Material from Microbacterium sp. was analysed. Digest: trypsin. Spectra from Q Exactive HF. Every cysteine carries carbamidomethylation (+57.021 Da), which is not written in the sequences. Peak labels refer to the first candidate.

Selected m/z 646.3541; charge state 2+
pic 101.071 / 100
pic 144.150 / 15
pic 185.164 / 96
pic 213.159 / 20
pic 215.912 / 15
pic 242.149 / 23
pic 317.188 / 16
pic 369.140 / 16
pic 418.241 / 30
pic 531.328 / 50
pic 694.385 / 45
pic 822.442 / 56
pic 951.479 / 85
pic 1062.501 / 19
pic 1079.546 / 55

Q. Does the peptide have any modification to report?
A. No, nothing to report.

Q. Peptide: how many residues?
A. Residue count: 11.

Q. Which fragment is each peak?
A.
Q immonium	101.07
a2	185.16
b2	213.16
LQ internal	242.15
y3	317.19
y4	418.24
y5	531.33
y6	694.39
y7	822.44
y8	951.48
y9-NH3	1062.50
y9	1079.55

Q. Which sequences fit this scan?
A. VLQEQYITAAR (high)